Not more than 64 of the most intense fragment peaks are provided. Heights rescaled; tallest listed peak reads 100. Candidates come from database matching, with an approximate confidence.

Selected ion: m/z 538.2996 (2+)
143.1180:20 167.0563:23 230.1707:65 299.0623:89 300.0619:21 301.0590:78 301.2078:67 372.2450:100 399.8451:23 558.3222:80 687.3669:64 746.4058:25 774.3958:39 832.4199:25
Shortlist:
#1 (+229.16)-AAWESGIL	near certain
Error: -6.1 ppm | Matched intensity: 61% | Bonds covered: 5 of 7 | Protein: Acetyl-CoA acetyltransferase, mitochondrial (acat1, Q6AZA0) | Taxon: Danio rerio | Specificity: one end was not made by the enzyme | Order taken from the database: G6-L8
Fragment assignments:
- 301.2078: b1
- 372.2450: b2
- 558.3222: b3
- 687.3669: b4
- 774.3958: b5
- 746.4058: a5
- 230.1707: whole tag

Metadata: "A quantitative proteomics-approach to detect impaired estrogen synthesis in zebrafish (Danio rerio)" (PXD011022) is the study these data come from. The biological material was derived from Danio rerio. Experimental condition: material: liver; time: 21 days exposure. Cleavage enzyme: trypsin. Acquisition was done on Q Exactive.